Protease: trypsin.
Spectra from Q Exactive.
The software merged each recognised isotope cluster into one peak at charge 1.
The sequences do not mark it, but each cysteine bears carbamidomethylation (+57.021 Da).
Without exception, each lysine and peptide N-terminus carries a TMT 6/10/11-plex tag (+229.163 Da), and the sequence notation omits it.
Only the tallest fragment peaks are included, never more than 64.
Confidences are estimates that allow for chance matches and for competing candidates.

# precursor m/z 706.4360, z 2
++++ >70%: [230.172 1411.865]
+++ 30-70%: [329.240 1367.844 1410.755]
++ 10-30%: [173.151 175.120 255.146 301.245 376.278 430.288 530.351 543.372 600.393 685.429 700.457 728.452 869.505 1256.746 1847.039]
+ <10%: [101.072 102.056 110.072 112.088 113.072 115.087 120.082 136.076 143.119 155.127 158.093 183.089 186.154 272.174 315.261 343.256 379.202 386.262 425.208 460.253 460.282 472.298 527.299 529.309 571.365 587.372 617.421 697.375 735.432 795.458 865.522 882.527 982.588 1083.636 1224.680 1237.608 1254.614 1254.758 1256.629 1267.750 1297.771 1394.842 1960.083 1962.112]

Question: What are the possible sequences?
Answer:
* VTLGQPGPGK (prob. 99%)

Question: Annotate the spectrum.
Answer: 376.278 (y1 +K), 530.351 (y3 +PG), 587.372 (y4 +G), 869.505 (y7 +GQP), 982.588 (y8 +L), 1083.636 (y9 +T), 329.240 (b1 +V), 430.288 (b2 +T), 543.372 (b3 +L), 600.393 (b4 +G), 728.452 (b5 +Q), 882.527 (b7 +PG), 795.458 (y6-NH3), 301.245 (a1), 700.457 (a5), 1411.865 (precursor), 101.072 (immonium Q), 230.172 (intact tag)

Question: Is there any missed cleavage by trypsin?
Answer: The peptide contains none.

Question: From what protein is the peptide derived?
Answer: Zinc-carboxypeptidase (H16_A1107, Q0KCM3), residues 151 to 160.